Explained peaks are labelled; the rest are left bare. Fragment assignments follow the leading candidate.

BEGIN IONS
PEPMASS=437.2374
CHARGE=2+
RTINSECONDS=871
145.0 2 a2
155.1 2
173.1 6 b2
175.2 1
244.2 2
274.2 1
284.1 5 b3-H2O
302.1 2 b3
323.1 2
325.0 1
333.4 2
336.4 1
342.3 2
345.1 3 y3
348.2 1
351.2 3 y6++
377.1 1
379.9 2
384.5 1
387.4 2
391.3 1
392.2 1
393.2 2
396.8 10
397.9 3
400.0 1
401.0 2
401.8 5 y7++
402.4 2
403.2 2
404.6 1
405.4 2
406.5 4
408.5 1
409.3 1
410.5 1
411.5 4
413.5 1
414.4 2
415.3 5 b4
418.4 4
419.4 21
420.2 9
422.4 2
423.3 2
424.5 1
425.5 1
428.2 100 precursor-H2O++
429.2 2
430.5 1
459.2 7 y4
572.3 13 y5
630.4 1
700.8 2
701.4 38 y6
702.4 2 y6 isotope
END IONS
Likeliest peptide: ATEINTPK - very high, 99%
Mods: none
Monoisotopic mass: 872.4603 Da
Share of listed intensity explained: 63%
Cleavages seen: 5 of 7
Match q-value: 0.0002
From protein: Aspartate--tRNA(Asp/Asn) ligase (aspS, O24822)
Location: 153-160
Protein's organism: Haloferax volcanii
Precursor neutral mass: 872.460 Da
Order taken from the database: T6-K8

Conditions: The sample comes from Haloferax volcanii. The sample: strain: H66; genotype: wild type; material: cells; extract: cytosolic fraction; medium: Hv-Ca medium with uracil; time: exponential phase (OD650 0.6-0.74). For digestion, trypsin was used. Instrument and fragmentation method: LTQ Orbitrap Velos, CID. MS2 resolution: low (0.5 m/z tolerance).